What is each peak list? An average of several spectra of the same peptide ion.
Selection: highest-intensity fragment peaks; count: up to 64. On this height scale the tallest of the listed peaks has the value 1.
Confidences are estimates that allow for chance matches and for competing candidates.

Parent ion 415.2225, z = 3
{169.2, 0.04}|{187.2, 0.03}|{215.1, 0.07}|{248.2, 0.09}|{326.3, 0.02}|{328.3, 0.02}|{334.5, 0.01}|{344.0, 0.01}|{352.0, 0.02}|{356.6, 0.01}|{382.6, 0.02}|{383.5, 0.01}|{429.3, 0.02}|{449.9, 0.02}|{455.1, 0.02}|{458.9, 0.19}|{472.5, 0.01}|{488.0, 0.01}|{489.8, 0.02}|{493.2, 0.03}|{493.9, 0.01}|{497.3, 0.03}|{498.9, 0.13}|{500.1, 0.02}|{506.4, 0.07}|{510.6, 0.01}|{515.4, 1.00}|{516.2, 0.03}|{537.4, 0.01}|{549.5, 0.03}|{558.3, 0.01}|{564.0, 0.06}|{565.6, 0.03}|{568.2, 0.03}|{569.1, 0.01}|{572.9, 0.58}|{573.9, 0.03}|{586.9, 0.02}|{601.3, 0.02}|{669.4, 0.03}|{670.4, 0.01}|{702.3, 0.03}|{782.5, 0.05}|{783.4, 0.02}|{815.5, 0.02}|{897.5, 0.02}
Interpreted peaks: 187.2 = a2 | 215.1 = b2 | 248.2 = y2 | 328.3 = b3 | 352.0 = y6^2 | 449.9 = y8-18^2 | 458.9 = y8^2 | 498.9 = b9^2 | 506.4 = y9-18^2 | 515.4 = y9^2 | 549.5 = b10^2 | 572.9 = y10^2 | 702.3 = y6 | 815.5 = y7
Call: VDITLTTHDTK (confidence 99%)
Modifications: none
Formula: C53H90N14O20
Matched intensity: 77%
Bond coverage: 7 of 10
From protein: Pterin-4-alpha-carbinolamine dehydratase (omt2, O42658)
Taxon: Schizosaccharomyces pombe
Stretches of unproven order: T6-D9

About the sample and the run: The sample derives from Schizosaccharomyces pombe. Acquired with CID fragmentation. Fragment masses are of low resolution, good to about 0.5 m/z.